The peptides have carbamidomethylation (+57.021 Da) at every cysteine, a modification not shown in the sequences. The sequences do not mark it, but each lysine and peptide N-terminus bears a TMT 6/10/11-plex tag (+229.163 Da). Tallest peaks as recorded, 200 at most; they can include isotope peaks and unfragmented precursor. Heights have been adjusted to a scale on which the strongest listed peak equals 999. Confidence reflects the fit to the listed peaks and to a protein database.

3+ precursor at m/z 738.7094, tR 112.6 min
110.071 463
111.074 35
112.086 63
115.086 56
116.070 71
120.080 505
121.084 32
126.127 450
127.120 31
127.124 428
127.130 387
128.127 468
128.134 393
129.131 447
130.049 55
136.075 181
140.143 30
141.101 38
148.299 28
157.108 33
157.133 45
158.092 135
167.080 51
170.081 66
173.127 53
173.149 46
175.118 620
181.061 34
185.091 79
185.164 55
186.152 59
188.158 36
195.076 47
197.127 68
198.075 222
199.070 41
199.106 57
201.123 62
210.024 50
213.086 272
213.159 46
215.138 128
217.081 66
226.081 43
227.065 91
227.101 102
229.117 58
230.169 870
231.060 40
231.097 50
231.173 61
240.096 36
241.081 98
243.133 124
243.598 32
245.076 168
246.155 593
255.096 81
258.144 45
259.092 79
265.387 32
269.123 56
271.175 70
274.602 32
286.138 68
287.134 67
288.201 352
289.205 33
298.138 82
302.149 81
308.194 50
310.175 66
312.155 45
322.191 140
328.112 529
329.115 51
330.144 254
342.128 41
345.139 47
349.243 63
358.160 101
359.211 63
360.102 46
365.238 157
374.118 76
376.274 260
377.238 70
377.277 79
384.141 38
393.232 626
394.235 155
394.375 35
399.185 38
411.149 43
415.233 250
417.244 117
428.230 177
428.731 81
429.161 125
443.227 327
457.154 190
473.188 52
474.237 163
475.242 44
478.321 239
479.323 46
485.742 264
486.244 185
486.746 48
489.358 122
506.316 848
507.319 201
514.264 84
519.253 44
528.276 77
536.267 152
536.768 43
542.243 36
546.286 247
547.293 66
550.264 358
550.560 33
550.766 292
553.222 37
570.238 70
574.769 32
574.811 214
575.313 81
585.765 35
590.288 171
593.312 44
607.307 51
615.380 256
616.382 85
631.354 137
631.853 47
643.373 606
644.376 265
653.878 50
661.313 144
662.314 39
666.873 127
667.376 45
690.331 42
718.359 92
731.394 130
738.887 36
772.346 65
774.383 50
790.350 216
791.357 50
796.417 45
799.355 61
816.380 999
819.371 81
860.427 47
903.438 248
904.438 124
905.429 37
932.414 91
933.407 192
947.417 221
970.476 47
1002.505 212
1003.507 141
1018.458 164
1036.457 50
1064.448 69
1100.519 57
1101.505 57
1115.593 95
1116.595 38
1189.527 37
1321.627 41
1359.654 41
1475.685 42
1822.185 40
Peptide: YIHPDDELVLEDELQ[+0.9840]R (confident)
Elemental formula: C95[13C]4H153N22[15N]O34
Calculated monoisotopic mass: 2213.1055 Da
Error: +0.4 ppm
Cleavages seen: 13 of 15
Protein match: DNA polymerase delta subunit 2 (POLD2, P49005)
Protein positions: 126-141
Identified fragments: 110.071 -> imm. H, 111.074 -> imm. H M+1, 112.086 -> imm. R-NH3, 126.127 -> reporter, 127.120 -> reporter, 127.124 -> reporter, 127.130 -> reporter, 128.127 -> reporter, 128.134 -> reporter, 129.131 -> reporter, 136.075 -> imm. Y, 157.108 -> y1-H2O, 158.092 -> y1-NH3, 175.118 -> y1, 230.169 -> cleaved tag, 231.173 -> cleaved tag M+1, 287.134 -> y2-NH3, 322.191 -> b3++, 328.112 -> PDD internal, 329.115 -> PDD internal M+1, 358.160 -> DEL internal, 360.102 -> DDE internal, 365.238 -> a1, 374.118 -> EDE internal, 393.232 -> b1, 394.235 -> b1 M+1, 417.244 -> y3, 428.230 -> b5++, 428.731 -> b5++ M+1, 457.154 -> PDDE internal, 473.188 -> DDEL internal, 478.321 -> a2, 479.323 -> a2 M+1, 485.742 -> b6++, 486.244 -> b6++ M+1, 486.746 -> b6++ M+2, 506.316 -> b2, 507.319 -> b2 M+1, 528.276 -> y4-H2O, 546.286 -> y4, 547.293 -> y4 M+1, 550.264 -> b7++, 550.766 -> b7++ M+1, 570.238 -> PDDEL internal, 615.380 -> a3, 616.382 -> a3 M+1, 643.373 -> b3, 644.376 -> b3 M+1, 661.313 -> y5, 662.314 -> y5 M+1, 772.346 -> y6-H2O, 790.350 -> y6, 791.357 -> y6 M+1, 903.438 -> y7, 904.438 -> y7 M+1, 970.476 -> b6, 1002.505 -> y8, 1003.507 -> y8 M+1, 1115.593 -> y9, 1116.595 -> y9 M+1, 1359.654 -> y11

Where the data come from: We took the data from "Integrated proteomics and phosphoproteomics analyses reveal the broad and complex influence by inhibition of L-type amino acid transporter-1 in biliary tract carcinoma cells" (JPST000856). Biological source: Homo sapiens. Cells treated with JPH203 for 1 day; proteins digested, TMT-labelled, phosphopeptides enriched by immobilized metal affinity chromatography (IMAC) or whole proteome analysed; fractionated; LC-MS/MS on Q Exactive with MS2-based TMT quantitation. The sample: strain: HuCCT1; material: biliary tract cancer cells; extract: whole proteome. Digestion: trypsin. For these measurements the instrument was Q Exactive.